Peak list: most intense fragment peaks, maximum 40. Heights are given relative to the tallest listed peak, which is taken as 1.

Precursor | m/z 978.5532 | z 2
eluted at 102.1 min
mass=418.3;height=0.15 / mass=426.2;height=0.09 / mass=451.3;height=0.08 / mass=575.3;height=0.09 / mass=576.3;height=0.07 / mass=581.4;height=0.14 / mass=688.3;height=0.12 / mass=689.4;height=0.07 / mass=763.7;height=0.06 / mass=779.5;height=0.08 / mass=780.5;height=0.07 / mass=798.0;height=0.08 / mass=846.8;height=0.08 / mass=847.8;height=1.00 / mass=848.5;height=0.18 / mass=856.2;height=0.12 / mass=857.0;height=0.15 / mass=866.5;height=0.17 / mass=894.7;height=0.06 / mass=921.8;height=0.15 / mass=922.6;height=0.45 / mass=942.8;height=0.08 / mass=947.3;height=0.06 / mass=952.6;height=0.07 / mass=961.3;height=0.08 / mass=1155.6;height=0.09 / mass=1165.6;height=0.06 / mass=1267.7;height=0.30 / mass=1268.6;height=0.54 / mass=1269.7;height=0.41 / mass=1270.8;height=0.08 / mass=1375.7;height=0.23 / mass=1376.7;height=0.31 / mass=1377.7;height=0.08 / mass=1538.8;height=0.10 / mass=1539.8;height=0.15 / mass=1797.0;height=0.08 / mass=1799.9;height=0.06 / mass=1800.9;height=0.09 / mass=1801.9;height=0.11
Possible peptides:
1. (+304.21)-LYPLAIQIC(+57.02)EYLR | strong, 90%
Mods: a TMTpro tag on the N-terminus and carbamidomethylation on C9 | Formula: C85[13C]7H147N19[15N]2O23S | Explained intensity: 20% | Bonds covered: 5 of 12 | Organism: Homo sapiens | Residues the ladder does not order: P3-L4, A5-C9, Y11-R13
Assignments:
- 1376.7: b9
- 1375.7: y11
- 418.3: b1
- 581.4: b2
- 688.3: y11²⁺
- 1538.8: y12
- 451.3: y3
- 1377.7: b9 M+1
- 1165.6: y9

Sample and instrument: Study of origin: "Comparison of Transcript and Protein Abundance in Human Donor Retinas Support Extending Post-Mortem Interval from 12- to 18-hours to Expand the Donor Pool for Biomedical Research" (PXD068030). Sample: Homo sapiens. Experimental condition: material: retina (macular punch inferior to fovea); mixed in multiplex: post-mortem interval 12 h and 18 h, 7 donors; fraction: high pH fraction 34% acetonitrile. The digest was prepared with trypsin. Note that the data were acquired on Orbitrap Eclipse with CID fragmentation. MS2 resolution: low (0.5 m/z tolerance).